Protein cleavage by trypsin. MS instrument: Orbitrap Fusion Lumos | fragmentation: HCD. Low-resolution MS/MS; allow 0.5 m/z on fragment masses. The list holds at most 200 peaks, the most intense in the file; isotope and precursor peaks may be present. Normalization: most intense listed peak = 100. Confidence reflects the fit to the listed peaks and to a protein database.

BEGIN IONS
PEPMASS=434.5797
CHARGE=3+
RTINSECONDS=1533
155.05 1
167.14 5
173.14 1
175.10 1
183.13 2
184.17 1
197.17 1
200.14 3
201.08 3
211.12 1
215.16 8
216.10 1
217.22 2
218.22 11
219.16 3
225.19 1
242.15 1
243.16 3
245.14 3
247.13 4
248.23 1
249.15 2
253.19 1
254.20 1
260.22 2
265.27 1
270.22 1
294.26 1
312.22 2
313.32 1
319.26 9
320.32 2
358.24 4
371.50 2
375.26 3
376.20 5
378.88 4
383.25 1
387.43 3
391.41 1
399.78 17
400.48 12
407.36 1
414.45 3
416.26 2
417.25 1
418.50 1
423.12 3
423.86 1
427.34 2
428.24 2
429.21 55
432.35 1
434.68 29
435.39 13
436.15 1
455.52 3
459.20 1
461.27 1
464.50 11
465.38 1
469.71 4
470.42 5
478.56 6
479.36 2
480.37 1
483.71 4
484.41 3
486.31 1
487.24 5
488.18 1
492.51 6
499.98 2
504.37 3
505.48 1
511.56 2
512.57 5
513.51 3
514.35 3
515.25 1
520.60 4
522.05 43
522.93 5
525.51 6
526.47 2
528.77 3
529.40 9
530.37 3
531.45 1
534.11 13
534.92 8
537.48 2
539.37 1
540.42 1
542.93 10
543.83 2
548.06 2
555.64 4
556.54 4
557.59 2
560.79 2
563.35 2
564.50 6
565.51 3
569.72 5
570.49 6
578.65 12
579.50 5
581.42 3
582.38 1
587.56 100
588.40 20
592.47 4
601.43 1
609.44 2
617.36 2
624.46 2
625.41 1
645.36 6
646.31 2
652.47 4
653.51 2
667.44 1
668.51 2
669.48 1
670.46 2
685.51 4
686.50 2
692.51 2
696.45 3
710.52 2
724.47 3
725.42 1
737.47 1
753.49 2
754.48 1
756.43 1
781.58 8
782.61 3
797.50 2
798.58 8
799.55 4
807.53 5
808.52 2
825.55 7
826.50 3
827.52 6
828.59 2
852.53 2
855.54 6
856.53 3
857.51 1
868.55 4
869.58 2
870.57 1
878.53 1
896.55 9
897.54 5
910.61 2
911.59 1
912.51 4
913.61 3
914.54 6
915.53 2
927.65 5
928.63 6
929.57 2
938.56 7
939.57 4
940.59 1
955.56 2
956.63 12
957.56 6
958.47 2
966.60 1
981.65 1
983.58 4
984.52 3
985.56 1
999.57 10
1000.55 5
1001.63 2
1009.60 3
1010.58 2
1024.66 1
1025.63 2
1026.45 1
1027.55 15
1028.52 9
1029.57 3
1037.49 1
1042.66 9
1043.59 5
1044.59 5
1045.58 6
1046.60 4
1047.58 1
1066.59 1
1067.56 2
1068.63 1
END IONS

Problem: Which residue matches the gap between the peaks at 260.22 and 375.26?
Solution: gap=115.04; residue=aspartate (D); residue mass=115.03

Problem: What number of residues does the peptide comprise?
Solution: 11 residues.

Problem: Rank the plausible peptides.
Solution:
1. KMDEIRPITAK: 99%

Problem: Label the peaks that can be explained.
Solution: y2 = 218.22, b2 = 260.22, y3 = 319.26, b3 = 375.26, y7++ = 399.78, y8++ = 464.50, y9++ = 522.05, y5 = 529.40, y5 13C = 530.37, b9-H2O++ = 534.11, b9++ = 542.93, b10++ or y10-H2O++ = 578.65, y10++ = 587.56, b5 = 617.36, y6 = 685.51, y6 13C = 686.50, y7 = 798.58, y7 13C = 799.55, y8 = 927.65, b8 = 983.58, b8 13C = 984.52, y9 = 1042.66, y9 13C = 1043.59

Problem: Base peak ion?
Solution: It is y10++ at m/z 587.56: the last 10 residues (MDEIRPITAK), charge 2+.

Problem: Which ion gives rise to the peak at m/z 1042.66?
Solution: The signal at m/z 1042.66 is annotated y9: the last 9 residues (DEIRPITAK), charge 1+.

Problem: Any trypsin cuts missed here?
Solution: 1, located after K1.

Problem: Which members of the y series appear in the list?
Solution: y2, y3, y5, y6, y7, y8, y9 and y10.